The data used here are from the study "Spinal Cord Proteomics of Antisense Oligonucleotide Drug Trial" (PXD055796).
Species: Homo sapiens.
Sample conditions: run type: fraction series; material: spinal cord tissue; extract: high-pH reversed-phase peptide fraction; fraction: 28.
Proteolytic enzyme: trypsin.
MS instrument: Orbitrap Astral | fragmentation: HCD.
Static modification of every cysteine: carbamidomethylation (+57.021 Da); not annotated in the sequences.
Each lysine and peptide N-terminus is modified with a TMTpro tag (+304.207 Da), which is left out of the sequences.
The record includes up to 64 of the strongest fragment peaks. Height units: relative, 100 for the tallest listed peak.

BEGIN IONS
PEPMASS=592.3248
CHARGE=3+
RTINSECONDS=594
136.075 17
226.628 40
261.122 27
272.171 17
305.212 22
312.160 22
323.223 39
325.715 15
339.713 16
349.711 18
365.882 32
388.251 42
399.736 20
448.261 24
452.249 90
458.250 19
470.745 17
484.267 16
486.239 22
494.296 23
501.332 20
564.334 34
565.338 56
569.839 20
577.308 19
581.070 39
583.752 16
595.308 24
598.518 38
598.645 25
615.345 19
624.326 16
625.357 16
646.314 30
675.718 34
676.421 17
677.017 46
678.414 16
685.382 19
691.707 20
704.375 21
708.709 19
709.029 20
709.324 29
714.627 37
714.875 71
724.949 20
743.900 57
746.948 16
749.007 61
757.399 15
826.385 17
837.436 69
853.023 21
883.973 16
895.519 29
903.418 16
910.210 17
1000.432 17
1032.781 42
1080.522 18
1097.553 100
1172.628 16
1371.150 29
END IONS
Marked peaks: 272.171 (y2 +PR); 458.250 (y3 +W); 595.308 (y4 +H); 837.436 (y6 +IE); 1097.553 (y8 +PY); 452.249 (b1 +M(ox)); 565.338 (b2 +L); 678.414 (b3 +I); 1080.522 (y8-NH3); 501.332 (b2-CH4SO); 826.385 (internal PYIEHW); 136.075 (Y immonium); 305.212 (cleaved tag)
Candidate: M(ox)LIPYIEHWPR (almost certain)
Formula: C78[13C]7H128N18[15N]2O19S
Calculated monoisotopic mass: 1773.9561 Da
Mass error: -2.0 ppm
Cleavages seen: 7 of 10
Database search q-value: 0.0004
Measured neutral mass: 1773.953 Da
Stretches of unproven order: P4-Y5, I6-E7, P10-R11